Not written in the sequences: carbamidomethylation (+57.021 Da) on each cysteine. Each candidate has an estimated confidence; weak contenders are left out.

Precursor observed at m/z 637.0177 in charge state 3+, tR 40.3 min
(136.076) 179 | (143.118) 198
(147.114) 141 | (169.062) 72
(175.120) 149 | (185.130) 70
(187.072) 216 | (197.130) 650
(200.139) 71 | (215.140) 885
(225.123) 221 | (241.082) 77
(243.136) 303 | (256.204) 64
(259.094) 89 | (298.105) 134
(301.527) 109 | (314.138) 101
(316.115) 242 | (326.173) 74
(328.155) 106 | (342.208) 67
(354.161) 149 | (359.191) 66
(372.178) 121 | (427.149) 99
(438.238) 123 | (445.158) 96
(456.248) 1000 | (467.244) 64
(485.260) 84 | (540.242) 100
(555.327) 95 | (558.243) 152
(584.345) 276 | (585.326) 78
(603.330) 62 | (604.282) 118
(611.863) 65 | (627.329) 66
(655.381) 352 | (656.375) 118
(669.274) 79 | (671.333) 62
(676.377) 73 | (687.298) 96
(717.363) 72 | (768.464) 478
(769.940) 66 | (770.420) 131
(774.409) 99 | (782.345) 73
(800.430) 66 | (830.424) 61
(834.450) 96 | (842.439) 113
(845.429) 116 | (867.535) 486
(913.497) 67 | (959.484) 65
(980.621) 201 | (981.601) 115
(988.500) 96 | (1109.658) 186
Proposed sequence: EIEGEEIEIVLAKPPDK
Confidence in the match: 99%
Close rivals: none
Modifications: none
Precursor mass error: +11.6 ppm
Bond coverage: 12 of 16
Source protein: Heterogeneous nuclear ribonucleoprotein R (HNRNPR, O43390)
Neutral mass: 1908.031 Da
Assigned peaks: 147.114 y1 | 169.062 internal EG-H2O | 185.130 internal LA | 187.072 internal EG | 200.139 internal AK | 215.140 a2 | 225.123 b2-H2O | 241.082 internal EE-H2O | 243.136 b2 | 259.094 internal EE | 298.105 internal EGE-H2O | 316.115 internal EGE | 359.191 y3 | 372.178 b3 | 438.238 y4-H2O | 445.158 internal EGEE | 456.248 y4 | 485.260 internal EIEI | 555.327 y10(2+) | 558.243 b5 | 584.345 y5 | 655.381 y6 | 669.274 b6-H2O | 768.464 y7 | 867.535 y8 | 980.621 y9 | 1109.658 y10

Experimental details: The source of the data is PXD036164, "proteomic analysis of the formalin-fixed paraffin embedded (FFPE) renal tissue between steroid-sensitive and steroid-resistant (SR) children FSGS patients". The sample derives from Homo sapiens. Sample details: material: kidney biopsy, formalin-fixed paraffin-embedded; clinical group: focal segmental glomerulosclerosis (children). The proteins underwent trypsin digestion. Fragmentation was carried out by HCD, with Q Exactive HF as the instrument.